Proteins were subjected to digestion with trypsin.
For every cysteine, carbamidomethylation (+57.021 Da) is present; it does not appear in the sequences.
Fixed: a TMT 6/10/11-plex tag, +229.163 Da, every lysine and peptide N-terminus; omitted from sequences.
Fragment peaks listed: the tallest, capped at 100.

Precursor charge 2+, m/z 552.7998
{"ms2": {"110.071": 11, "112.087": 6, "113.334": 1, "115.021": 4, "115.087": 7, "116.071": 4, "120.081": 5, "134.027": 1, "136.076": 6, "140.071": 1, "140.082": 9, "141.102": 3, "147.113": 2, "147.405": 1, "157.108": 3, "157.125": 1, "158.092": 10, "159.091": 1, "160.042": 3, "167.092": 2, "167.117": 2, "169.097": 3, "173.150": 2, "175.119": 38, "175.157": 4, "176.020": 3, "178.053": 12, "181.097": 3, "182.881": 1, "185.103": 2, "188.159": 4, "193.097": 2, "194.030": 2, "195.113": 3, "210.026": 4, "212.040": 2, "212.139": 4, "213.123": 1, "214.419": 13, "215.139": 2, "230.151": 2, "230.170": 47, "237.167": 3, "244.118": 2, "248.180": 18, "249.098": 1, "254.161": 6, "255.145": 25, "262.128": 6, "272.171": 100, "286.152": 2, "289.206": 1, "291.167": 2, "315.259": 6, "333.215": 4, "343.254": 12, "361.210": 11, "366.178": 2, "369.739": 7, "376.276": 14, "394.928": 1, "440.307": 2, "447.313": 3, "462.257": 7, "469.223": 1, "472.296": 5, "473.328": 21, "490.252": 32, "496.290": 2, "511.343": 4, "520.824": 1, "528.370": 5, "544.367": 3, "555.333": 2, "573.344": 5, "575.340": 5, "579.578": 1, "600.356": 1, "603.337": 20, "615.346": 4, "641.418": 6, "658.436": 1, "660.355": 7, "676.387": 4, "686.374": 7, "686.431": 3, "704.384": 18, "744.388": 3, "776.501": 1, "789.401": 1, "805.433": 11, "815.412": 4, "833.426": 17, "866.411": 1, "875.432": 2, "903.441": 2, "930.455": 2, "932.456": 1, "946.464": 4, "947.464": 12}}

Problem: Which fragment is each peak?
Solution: 175.119 [y1], 272.171 [y2], 615.346 [y5], 744.388 [y6], 361.210 [b1], 490.252 [b2], 603.337 [b3], 704.384 [b4], 833.426 [b5], 157.108 [y1-H2O], 158.092 [y1-NH3], 254.161 [y2-H2O], 255.145 [y2-NH3], 686.374 [b4-H2O], 815.412 [b5-H2O], 333.215 [a1], 462.257 [a2], 575.340 [a3], 676.387 [a4], 805.433 [a5], 215.139 [int IT], 112.087 [imm. R-NH3], 230.170 [tag ion]

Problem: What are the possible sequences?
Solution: MEITEPR - probable, 95%

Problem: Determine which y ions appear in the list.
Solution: y1, y2, y5 and y6.

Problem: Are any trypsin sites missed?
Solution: No site was missed.

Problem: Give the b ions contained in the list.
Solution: b1, b2, b3, b4 and b5.

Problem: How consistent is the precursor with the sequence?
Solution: Referenced to the computed m/z of 552.7997, the error is +0.2 ppm.